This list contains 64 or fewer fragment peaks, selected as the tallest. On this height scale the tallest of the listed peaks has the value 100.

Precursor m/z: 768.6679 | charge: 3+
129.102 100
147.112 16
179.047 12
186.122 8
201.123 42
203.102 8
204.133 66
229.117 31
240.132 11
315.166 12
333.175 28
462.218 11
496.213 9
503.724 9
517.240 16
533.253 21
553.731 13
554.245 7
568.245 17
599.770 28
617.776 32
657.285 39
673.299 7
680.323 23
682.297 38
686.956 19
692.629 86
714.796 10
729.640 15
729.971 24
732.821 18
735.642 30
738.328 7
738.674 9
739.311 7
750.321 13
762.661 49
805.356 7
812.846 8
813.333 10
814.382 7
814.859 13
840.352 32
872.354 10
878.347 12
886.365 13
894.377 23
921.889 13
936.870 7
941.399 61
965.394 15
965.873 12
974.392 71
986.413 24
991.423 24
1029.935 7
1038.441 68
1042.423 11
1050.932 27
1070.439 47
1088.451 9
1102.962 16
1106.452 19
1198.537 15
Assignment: VEKC(cam)C(cam)KADDKETC(cam)FAEEGK (confident)
Elemental formula: C93H150N26O36S3
Monoisotopic mass: 2302.9868 Da
Precursor error: -2.1 ppm
Explained intensity: 86%
Bond coverage: 17 of 18
Protein match: Albumin (ALB, P02768)
Observed mass: 2302.982 Da
Residues the ladder does not order: C5-K6
Marked peaks:
129.10 → y1-H2O
147.11 → y1
186.12 → y2-H2O
201.12 → a2
204.13 → y2
229.12 → b2
315.17 → y3-H2O
333.18 → y3
462.22 → y4
496.21 → b8^2
517.24 → b4
533.25 → y5
553.73 → b9^2
599.77 → y10^2
617.78 → b10^2
657.29 → y11^2
673.30 → b11-H2O^2
680.32 → y6
682.30 → b11^2
692.63 → y17^3
714.80 → y12^2
732.82 → b12^2
735.64 → y18^3
750.32 → y13^2
762.66 → precursor-H2O^3
805.36 → b6
812.85 → b13^2
840.35 → y7
886.37 → b14^2
894.38 → y15^2
921.89 → b15^2
941.40 → y8
965.39 → y16-H2O^2
965.87 → y16-NH3^2
974.39 → y16^2
986.41 → b16^2
991.42 → b8
1029.94 → y17-NH3^2
1038.44 → y17^2
1042.42 → b17-NH3^2
1050.93 → b17^2
1070.44 → y9
1088.45 → b9-H2O
1102.96 → y18^2
1106.45 → b9
1198.54 → y10

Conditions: The sample was obtained from Homo sapiens. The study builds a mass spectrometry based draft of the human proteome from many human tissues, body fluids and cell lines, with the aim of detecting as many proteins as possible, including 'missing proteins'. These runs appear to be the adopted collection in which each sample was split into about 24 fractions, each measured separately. Ion dissociation was performed by HCD.